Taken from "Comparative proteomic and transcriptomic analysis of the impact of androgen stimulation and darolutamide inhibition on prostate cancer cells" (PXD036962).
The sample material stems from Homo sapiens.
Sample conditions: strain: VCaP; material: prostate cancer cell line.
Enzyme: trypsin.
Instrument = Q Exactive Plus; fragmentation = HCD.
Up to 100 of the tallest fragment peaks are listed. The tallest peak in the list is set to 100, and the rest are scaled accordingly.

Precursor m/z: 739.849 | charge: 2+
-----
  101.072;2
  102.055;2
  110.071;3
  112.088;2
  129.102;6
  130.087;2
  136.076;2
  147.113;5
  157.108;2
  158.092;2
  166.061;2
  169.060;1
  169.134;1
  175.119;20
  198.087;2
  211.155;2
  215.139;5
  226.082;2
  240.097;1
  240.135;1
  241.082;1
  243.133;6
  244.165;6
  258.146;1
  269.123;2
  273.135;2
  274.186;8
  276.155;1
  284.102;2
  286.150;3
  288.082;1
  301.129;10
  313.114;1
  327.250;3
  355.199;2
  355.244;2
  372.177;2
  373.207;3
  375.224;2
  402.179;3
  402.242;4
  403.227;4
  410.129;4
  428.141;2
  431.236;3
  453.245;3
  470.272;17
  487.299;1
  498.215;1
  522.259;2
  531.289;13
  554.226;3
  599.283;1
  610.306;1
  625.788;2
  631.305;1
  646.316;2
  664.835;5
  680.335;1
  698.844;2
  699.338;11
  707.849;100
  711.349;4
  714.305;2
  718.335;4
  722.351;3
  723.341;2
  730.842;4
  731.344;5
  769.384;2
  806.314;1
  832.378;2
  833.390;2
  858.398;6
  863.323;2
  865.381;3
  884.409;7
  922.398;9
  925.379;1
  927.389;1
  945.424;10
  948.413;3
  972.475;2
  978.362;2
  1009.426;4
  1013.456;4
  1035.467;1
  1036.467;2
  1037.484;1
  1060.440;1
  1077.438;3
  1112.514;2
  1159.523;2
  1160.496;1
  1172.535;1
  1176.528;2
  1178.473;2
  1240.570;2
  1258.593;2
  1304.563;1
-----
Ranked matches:
1) RVVDSM(+15.99)EDEVQR | very high, 99%
Molecular formula: C58H99N19O24S
Cleavages seen: 8 of 11
Protein: Phenylalanine--tRNA ligase alpha subunit (FARSA, Q9Y285)
Precursor neutral mass: 1477.683 Da
Order not shown by the fragments: R1-V3, M6-E7
Annotation: 175.119: y1+, 402.242: y3+, 531.289: y4+, 646.316: y5+, 922.398: y7+, 1009.426: y8+, 355.244: b3+, 470.272: b4+, 833.390: b7+, 948.413: b8+, 1077.438: b9+, 1176.528: b10+, 1304.563: b11+, 157.108: y1-H2O+, 158.092: y1-NH3+, 286.150: y2-NH3+, 858.398: y7-CH4SO+, 945.424: y8-CH4SO+, 554.226: y9-NH3++, 1159.523: y10-CH4SO+, 1258.593: y11-CH4SO+, 453.245: b4-NH3+, 769.384: b7-CH4SO+, 884.409: b8-CH4SO+, 1013.456: b9-CH4SO+, 1060.440: b9-NH3+, 327.250: a3+, 707.849: precursor-CH4SO++, 730.842: precursor-H2O++, 731.344: precursor-NH3++, 101.072: imm. Q, 102.055: imm. E, 112.088: imm. R-NH3